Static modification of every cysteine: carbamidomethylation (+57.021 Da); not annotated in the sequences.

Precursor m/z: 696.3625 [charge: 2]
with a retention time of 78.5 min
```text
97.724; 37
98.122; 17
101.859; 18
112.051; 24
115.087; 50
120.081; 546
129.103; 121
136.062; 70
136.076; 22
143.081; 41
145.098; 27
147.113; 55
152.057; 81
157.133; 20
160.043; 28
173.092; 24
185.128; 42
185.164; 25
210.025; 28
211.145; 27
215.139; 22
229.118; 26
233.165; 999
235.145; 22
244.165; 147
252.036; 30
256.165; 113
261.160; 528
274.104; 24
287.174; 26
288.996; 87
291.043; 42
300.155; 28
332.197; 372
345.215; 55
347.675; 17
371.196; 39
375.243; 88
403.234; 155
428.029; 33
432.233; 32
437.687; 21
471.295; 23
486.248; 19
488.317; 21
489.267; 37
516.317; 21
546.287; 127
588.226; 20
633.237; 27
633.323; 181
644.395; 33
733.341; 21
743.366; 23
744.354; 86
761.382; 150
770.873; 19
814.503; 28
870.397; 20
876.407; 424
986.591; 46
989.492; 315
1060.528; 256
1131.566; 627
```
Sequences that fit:
  FIAALDQSGGSTPK: secure
Molecular formula: C61H98N16O21
Cleavages seen: 11 of 13
Cleavage: one end was not made by the enzyme
Marked peaks:
* 115.087 = internal AA-CO
* 120.081 = imm(F)
* 129.103 = y1-H2O
* 143.081 = internal AA
* 147.113 = y1
* 157.133 = internal IA-CO
* 185.128 = internal IA
* 229.118 = internal LD
* 233.165 = a2
* 244.165 = y2
* 256.165 = internal IAA
* 261.160 = b2
* 300.155 = internal ALD
* 332.197 = b3
* 345.215 = y3
* 371.196 = internal AALD
* 403.234 = b4
* 486.248 = y10-H2O²⁺
* 489.267 = y5
* 516.317 = b5
* 546.287 = y6
* 633.323 = y7
* 743.366 = y8-H2O
* 744.354 = y8-NH3
* 761.382 = y8
* 876.407 = y9
* 989.492 = y10
* 1060.528 = y11
* 1131.566 = y12

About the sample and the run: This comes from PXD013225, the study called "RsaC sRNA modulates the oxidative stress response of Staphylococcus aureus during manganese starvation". The sample under study is from Staphylococcus aureus. Sample conditions: material: cytoplasmic proteins; method: label-free nanoLC-MS/MS. Cleaved with trypsin.